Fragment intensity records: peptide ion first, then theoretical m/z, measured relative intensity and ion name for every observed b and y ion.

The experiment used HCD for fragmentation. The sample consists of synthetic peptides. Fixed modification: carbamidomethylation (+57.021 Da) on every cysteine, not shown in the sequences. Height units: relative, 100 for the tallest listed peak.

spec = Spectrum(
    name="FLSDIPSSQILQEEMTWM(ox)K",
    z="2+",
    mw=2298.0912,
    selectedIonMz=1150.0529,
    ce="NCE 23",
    productMz=[147.113, 261.160, 294.148, 348.192, 463.219, 480.228, 576.303, 581.275, 712.316, 841.358, 847.420, 862.405, 918.947, 970.401, 975.478, 976.461, 1019.977, 1088.562, 1098.459, 1201.646, 1211.543, 1324.628, 1329.705, 1452.686, 1458.747, 1723.803],
    intensity=[2, 6, 10, 2, 51, 14, 100, 15, 8, 9, 3, 95, 21, 13, 9, 2, 22, 10, 17, 9, 21, 7, 8, 2, 5, 44],
    label=["y1", "b2", "y2", "b3", "b4", "y3", "b5", "y4", "y5", "y6", "b8", "y14^2+", "y15^2+", "y7", "b9", "y16^2+", "y17^2+", "b10", "y8", "b11", "y9", "y10", "b12", "y11", "b13", "y14"]
)

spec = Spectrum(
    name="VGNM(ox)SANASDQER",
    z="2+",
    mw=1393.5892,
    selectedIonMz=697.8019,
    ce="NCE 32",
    productMz=[157.097, 175.119, 271.140, 418.175, 432.220, 547.247, 634.279, 705.316, 819.359, 890.396, 977.428, 1295.528],
    intensity=[8, 19, 26, 25, 27, 17, 78, 64, 95, 70, 100, 12],
    label=["b2", "y1", "b3", "b4", "y3", "y4", "y5", "y6", "y7", "y8", "y9", "y12"]
)

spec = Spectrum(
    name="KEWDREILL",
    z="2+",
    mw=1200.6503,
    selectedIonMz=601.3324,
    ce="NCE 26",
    productMz=[132.102, 245.186, 258.145, 358.270, 422.701, 444.224, 479.243, 535.785, 559.251, 643.414, 715.352, 758.441, 844.395, 944.520, 957.479, 1070.563, 1073.563],
    intensity=[6, 18, 6, 1, 6, 2, 43, 100, 6, 9, 2, 6, 4, 42, 24, 7, 43],
    label=["y1", "y2", "b2", "y3", "b6^2+", "b3", "b7^2+", "b8^2+", "b4", "y5", "b5", "y6", "b6", "y7", "b7", "b8", "y8"]
)

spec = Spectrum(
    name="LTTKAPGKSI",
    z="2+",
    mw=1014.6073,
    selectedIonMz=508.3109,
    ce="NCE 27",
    productMz=[132.102, 215.139, 219.134, 399.248, 401.245, 442.764, 451.769, 501.303, 515.319, 572.340, 700.435, 797.488, 801.483],
    intensity=[30, 38, 56, 43, 100, 78, 84, 69, 42, 49, 55, 48, 77],
    label=["y1", "b2", "y2", "b8^2+", "y8^2+", "b9^2+", "y9^2+", "y5", "b5", "y6", "y7", "b8", "y8"]
)

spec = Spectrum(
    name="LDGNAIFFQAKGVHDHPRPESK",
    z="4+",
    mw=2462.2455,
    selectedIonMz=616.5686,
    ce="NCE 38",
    productMz=[147.113, 229.118, 234.145, 286.140, 400.183, 425.730, 460.240, 471.220, 529.278, 578.301, 584.294, 584.304, 616.341, 627.324, 629.818, 693.865, 713.394, 729.384, 793.413, 850.453, 866.948, 940.482, 965.480, 997.024, 1006.499, 1032.542, 1102.539, 1201.607, 1258.629, 1386.724, 1457.761],
    intensity=[35, 44, 17, 16, 8, 15, 18, 7, 5, 7, 5, 5, 62, 11, 30, 26, 83, 39, 17, 100, 41, 56, 18, 8, 11, 9, 30, 8, 39, 10, 10],
    label=["y1", "b2", "y2", "b3", "b4", "y7^2+", "y4", "b5", "y14^3+", "y15^3+", "b16^3+", "b6", "y5", "y16^3+", "y11^2+", "y12^2+", "y6", "y13^2+", "y14^2+", "y7", "y15^2+", "y16^2+", "y8", "y17^2+", "b9", "y18^2+", "y9", "y10", "y11", "y12", "y13"]
)

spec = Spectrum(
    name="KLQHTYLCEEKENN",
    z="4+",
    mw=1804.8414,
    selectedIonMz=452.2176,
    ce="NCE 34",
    productMz=[133.061, 242.186, 247.104, 254.156, 304.679, 370.245, 386.211, 442.753, 504.241, 507.304, 522.768, 587.290, 608.352, 651.811, 771.415, 884.499],
    intensity=[99, 8, 7, 13, 39, 9, 88, 100, 15, 36, 32, 31, 36, 19, 42, 25],
    label=["y1", "b2", "y2", "b4^2+", "b5^2+", "b3", "b6^2+", "b7^2+", "y4", "b4", "b8^2+", "b9^2+", "b5", "b10^2+", "b6", "b7"]
)

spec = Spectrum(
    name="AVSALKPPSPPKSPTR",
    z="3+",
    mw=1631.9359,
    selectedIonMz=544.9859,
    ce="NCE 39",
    productMz=[171.113, 175.119, 258.145, 294.677, 329.182, 343.203, 373.219, 391.730, 435.246, 442.266, 460.251, 483.772, 532.298, 570.361, 587.353, 588.346, 596.346, 667.414, 685.399, 731.922, 782.452, 851.499, 869.484, 966.537, 1063.589, 1191.684],
    intensity=[29, 13, 11, 1, 6, 14, 8, 40, 6, 3, 16, 12, 100, 2, 1, 12, 8, 2, 44, 3, 27, 4, 11, 32, 77, 2],
    label=["b2", "y1", "b3", "y5^2+", "b4", "y6^2+", "y3", "y7^2+", "y8^2+", "b5", "y4", "y9^2+", "y10^2+", "b6", "b12^2+", "y5", "y11^2+", "b7", "y6", "y14^2+", "y7", "b9", "y8", "y9", "y10", "y11"]
)

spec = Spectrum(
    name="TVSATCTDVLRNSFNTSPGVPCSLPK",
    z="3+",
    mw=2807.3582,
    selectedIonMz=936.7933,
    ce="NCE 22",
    productMz=[201.123, 244.166, 288.155, 351.186, 357.250, 359.193, 460.240, 477.758, 521.273, 620.271, 628.819, 659.825, 701.365, 702.353, 703.341, 776.875, 833.896, 857.455, 880.941, 884.420, 927.936, 937.483, 954.508, 987.017, 1004.973, 1041.540, 1044.531, 1054.507, 1095.055, 1142.587, 1175.070, 1204.599, 1225.594, 1226.565, 1256.630, 1261.112, 1304.628, 1405.674, 1552.742, 1767.833, 1854.865],
    intensity=[11, 5, 2, 1, 1, 1, 2, 13, 2, 1, 1, 1, 18, 7, 3, 1, 4, 3, 4, 8, 9, 100, 37, 1, 1, 8, 2, 4, 3, 4, 5, 2, 6, 5, 4, 3, 15, 1, 1, 1, 1],
    label=["b2", "y2", "b3", "y6^2+", "y3", "b4", "b5", "y9^2+", "y10^2+", "b6", "y12^2+", "b12^2+", "y6", "y13^2+", "b13^2+", "b14^2+", "b15^2+", "y8", "y16^2+", "b16^2+", "b17^2+", "y17^2+", "y9", "y18^2+", "b19^2+", "y10", "y19^2+", "b20^2+", "y20^2+", "y11", "y21^2+", "b11", "y22^2+", "b23^2+", "y12", "y23^2+", "y24^2+", "b13", "b14", "b16", "b17"]
)